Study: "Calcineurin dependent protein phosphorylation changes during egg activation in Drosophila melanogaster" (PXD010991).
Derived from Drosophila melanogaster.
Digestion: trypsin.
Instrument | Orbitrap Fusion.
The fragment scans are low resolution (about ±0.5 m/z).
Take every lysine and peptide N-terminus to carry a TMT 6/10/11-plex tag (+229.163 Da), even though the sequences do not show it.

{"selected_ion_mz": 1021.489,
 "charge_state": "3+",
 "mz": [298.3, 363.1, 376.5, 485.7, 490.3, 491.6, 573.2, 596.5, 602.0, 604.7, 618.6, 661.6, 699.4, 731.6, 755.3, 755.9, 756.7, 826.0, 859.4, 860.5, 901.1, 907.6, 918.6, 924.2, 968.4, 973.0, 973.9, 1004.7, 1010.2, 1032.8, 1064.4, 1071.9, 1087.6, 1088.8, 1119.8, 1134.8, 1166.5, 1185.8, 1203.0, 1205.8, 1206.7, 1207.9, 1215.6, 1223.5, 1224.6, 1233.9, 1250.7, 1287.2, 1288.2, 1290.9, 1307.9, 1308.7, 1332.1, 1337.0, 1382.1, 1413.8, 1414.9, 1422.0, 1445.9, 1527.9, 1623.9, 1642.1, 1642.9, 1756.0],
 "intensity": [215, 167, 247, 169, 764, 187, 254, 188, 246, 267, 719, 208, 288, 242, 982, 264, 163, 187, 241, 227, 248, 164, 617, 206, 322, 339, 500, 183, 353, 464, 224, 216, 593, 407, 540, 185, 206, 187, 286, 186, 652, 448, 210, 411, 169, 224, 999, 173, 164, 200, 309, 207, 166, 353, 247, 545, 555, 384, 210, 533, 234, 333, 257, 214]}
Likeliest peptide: QQSSAQNNYYNNNTSSNYHQNK (prob. 0.99)
Bond coverage: 15 of 21; Taxon: Drosophila melanogaster; Observed mass: 3061.445 Da; Order taken from the database: Q1-A5, Q6-N7, Y18-H19
Annotation:
1250.7 b9
490.3 y2
618.6 y3
1206.7 y8
918.6 y5
1087.6 b8
1414.9 b10 isotope
1413.8 b10
1119.8 y7
1527.9 b11
973.9 b7
1032.8 y6
1207.9 y8 isotope
1088.8 b8 isotope
1422.0 y10
1642.1 b12
1307.9 y9
1642.9 b12 isotope
376.5 y1
731.6 b5
1623.9 b12-H2O
1064.4 b17-H2O^2
1233.9 b9-NH3
1756.0 b13
1308.7 y9 isotope
1290.9 y9-NH3
1287.2 b20^2